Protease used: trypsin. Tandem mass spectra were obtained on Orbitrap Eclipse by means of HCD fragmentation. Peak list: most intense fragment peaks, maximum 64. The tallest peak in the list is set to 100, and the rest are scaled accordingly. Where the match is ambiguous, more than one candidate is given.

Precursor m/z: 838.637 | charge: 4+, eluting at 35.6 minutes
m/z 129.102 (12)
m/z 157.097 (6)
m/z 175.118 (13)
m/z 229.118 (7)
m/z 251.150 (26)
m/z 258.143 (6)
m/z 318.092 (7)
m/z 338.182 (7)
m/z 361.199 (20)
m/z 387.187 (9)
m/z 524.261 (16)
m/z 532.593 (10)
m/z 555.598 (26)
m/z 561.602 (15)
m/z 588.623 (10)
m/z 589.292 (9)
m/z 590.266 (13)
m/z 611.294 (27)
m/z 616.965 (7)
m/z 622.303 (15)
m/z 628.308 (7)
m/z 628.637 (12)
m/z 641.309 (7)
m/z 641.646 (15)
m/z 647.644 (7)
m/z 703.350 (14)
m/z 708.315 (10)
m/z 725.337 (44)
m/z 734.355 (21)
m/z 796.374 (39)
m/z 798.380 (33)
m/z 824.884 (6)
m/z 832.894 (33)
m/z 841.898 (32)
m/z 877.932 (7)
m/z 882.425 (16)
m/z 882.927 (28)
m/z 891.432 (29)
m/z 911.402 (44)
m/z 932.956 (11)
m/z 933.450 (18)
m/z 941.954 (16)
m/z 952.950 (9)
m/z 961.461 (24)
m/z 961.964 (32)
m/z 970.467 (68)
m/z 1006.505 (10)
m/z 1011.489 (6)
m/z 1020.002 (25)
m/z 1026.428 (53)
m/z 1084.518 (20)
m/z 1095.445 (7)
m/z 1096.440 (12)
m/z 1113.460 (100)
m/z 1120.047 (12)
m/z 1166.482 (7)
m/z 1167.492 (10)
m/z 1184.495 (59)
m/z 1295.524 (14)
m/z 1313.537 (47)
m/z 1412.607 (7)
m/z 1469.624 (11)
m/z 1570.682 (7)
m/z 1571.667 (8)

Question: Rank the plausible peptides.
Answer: LHSHDIKYGSGSGQQSVTGVEASDDANSYWR, confident

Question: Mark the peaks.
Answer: 1113.460 y9, 970.467 b19(2+), 1184.495 y10, 1026.428 y8, 1313.537 y11, 911.402 y7, 725.337 y5, 796.374 y6, 798.380 b15(2+), 832.894 b16-H2O(2+), 961.964 b19-H2O(2+) iso1, 841.898 b16(2+), 891.432 b17(2+), 882.927 b17-NH3(2+), 611.294 y4, 251.150 b2, 1020.002 b20(2+), 961.461 b19-H2O(2+), 734.355 b14(2+), 1084.518 b21(2+), 361.199 y2, 933.450 b18-NH3(2+), 882.425 b17-H2O(2+), 941.954 b18(2+), 524.261 y3, 561.602 b16(3+), 703.350 b6, 1295.524 y11-H2O, 590.266 b5, 175.118 y1, 129.102 int. GV-CO, 1120.047 b22(2+), 1096.440 y9-NH3, 628.637 b18(3+) iso1, 932.956 b18-H2O(2+), 1469.624 y13, 708.315 y5-NH3, 532.593 b15(3+), 387.187 int. TGVE, 589.292 b11-H2O(2+), 628.308 b18(3+), 318.092 int. SDD, 1570.682 y14, 1166.482 y10-H2O, 1095.445 y9-H2O, 229.118 b4-H2O(2+), 1412.607 y12, 338.182 b3, 157.097 int. GV, 258.143 int. VTG, 1011.489 b20-NH3(2+)

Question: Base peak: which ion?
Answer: mz=1113.460; ion=y9; description=the last 9 residues (SDDANSYWR), charge 1+